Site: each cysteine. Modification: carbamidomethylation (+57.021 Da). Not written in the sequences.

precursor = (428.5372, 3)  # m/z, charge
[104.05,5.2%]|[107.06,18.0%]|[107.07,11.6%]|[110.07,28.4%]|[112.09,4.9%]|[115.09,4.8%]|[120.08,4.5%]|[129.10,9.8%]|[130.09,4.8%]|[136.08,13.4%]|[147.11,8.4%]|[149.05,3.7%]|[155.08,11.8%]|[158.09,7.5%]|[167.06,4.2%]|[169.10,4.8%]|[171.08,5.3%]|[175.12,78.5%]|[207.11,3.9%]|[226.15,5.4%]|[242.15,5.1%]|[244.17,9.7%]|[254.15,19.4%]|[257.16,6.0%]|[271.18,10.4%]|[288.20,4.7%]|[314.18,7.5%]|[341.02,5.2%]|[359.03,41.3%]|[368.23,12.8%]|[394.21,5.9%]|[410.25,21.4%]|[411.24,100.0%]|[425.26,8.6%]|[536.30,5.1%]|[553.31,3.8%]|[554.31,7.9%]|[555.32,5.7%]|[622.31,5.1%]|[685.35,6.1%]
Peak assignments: 175.12 [y1], 110.07 [H immonium], 136.08 [Y immonium], 271.18 [y2-NH3], 425.26 [y3], 554.31 [y4], 158.09 [y1-NH3], 685.35 [y5], 104.05 [M immonium], 536.30 [y4-H2O], 112.09 [R-NH3 immonium], 288.20 [y2]
Proposed sequence: HT(-18.01)NYTMEHIR (50%); alternatively HTNYT(-18.01)MEHIR (40%)
Observed mass: 1282.590 Da

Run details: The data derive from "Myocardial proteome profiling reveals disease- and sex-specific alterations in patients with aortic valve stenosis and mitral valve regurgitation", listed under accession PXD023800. Biological source: Homo sapiens. Sample conditions: run type: pooled QC; method: Q Exactive HF-X, label-free data-dependent acquisition, unfractionated. Digestion: trypsin. How were the ions fragmented? By HCD.